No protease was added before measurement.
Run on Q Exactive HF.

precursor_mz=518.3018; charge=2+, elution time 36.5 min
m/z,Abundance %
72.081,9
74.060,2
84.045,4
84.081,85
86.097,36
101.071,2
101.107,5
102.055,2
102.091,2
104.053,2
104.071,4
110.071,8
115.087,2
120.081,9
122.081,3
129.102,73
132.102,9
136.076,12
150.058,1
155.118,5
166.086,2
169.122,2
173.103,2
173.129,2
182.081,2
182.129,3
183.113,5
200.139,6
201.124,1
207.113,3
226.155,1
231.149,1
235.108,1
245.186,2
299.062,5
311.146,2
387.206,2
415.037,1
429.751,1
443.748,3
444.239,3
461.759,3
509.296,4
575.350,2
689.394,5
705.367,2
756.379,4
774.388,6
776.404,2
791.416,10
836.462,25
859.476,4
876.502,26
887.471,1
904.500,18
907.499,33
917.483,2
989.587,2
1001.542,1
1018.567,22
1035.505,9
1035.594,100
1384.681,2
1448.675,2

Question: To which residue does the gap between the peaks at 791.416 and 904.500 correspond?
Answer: The difference is 113.084, which corresponds to leucine or isoleucine (L/I), residue mass 113.084.

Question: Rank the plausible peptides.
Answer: KAFNRSSIL (confidence 90%); alternatively KAFSRNSLL (confidence 5%)
The fragments do not clearly separate these candidates.

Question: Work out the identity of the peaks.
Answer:
- p+, 1035.59
- immonium K-NH3, 84.08
- immonium L/I, 86.10
- y8+, 907.50
- a8+, 876.50
- y7+, 836.46
- b8+, 904.50
- b7+, 791.42
- y1+, 132.10
- immonium F, 120.08
- b7-NH3+, 774.39
- b2+, 200.14
- b2-NH3+, 183.11
- y6+, 689.39
- a1+, 101.11
- p-H2O++, 509.30
- b8-H2O++, 443.75
- b2-H2O+, 182.13
- b8-NH3++, 444.24
- b7-H2O++, 387.21
- y2+, 245.19
- y5+, 575.35
- b8-NH3+, 887.47

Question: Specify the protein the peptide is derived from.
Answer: Zinc finger protein 493 (ZNF493, Q6ZR52, Homo sapiens), residues 480 to 488; number of other genes with the same peptide: 1.

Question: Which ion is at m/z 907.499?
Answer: For m/z 907.499, the assignment is y8+: the last 8 residues (AFNRSSIL), charge 1+.

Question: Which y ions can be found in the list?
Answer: y1, y2, y5, y6, y7 and y8.

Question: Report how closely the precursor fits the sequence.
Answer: Calculation gives m/z 518.3009, hence an error of +1.7 ppm.